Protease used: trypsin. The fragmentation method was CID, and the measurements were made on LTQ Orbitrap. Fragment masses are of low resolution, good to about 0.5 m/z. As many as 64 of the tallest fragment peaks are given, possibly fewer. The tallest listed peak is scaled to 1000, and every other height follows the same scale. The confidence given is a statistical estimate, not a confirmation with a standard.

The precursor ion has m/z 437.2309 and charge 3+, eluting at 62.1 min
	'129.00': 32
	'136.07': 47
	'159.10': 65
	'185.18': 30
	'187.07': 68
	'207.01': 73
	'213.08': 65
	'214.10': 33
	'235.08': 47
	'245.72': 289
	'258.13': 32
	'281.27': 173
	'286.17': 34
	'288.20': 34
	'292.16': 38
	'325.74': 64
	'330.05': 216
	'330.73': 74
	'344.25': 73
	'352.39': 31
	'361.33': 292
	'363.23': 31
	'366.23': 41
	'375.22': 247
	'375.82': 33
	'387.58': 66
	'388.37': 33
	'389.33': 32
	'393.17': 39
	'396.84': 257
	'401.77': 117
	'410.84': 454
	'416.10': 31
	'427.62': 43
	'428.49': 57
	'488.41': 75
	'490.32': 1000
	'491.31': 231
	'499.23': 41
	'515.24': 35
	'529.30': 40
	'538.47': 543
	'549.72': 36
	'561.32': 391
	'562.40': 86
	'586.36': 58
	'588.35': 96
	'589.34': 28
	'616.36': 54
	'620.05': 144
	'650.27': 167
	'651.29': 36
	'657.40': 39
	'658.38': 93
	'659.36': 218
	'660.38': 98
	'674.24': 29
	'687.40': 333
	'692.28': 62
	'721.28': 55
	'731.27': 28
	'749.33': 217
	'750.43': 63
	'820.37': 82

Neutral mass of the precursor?
That works out to 1308.671 Da: (m/z − 1.00728) × 3.

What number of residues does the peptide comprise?
12 amino acid residues.

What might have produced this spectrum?
AYKDGDVAPFVK
Reliability: 99%

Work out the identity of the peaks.
y3 = 393.17; y4 = 490.32; y4(2+) = 245.72; y5 = 561.32; y5(2+) = 281.27; y6(2+) = 330.73; y10(2+) = 538.47; y11(2+) = 620.05; b2 = 235.08; b3 = 363.23; b6 = 650.27; b6(2+) = 325.74; b7 = 749.33; b8 = 820.37; b8(2+) = 410.84; b7-H2O = 731.27; b8-H2O(2+) = 401.77; b7(2+) or y3-H2O = 375.22; immonium Y = 136.07; y4 M+1 = 491.31; y5 M+1 = 562.40; b6 M+1 = 651.29; b7 M+1 = 750.43

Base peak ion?
m/z 490.32 is due to y4, that is, the last 4 residues (PFVK), charge 1+.

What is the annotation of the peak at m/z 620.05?
That peak, m/z 620.05, is y11(2+): the last 11 residues (YKDGDVAPFVK), charge 2+.

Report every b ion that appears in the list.
b2, b3, b6, b7 and b8.

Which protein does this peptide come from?
Protein disulfide-isomerase (KIW84_052612, A0A9D4WP68, Pisum sativum), residues 354 to 365; it is shared, with other genes numbering 3.